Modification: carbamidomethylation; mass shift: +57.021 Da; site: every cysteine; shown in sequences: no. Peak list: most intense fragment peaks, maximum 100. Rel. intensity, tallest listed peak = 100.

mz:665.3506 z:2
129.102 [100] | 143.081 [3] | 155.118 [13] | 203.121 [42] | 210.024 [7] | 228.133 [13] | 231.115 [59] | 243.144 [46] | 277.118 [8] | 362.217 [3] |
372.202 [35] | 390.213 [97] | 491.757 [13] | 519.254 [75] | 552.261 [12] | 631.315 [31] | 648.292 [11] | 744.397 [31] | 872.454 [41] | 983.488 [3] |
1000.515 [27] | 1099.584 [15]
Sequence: VMVQQINAAAER (strong)
PTMs: none
Elemental formula: C55H96N18O18S
Precursor error: -0.3 ppm
Share of listed intensity explained: 38%
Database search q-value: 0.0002
Source protein: Putative phosphoenolpyruvate synthase regulatory protein (PP_2081, Q88L54)
Residues: 48-59
Protein's organism: Pseudomonas putida
Neutral mass: 1328.687 Da
Order not shown by the fragments: V1-M2, N7-R12
Ions assigned: 631.315 (y6), 744.397 (y7), 872.454 (y8), 1000.515 (y9), 1099.584 (y10), 231.115 (b2), 983.488 (y9-NH3), 491.757 (y9-H2O²⁺), 203.121 (a2)

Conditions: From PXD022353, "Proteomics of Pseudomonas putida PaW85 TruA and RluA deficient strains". organism=Pseudomonas putida KT2440. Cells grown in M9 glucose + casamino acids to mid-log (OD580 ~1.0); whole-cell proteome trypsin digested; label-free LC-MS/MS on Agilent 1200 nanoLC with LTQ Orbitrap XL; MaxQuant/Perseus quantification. Recorded for this sample: strain: PaW85 (KT2440 isogenic); material: whole cells; genotype: wild type; medium: M9 glucose + casamino acids; time: mid-log phase. Digestion was done with trypsin. The peptides were measured on LTQ Orbitrap XL.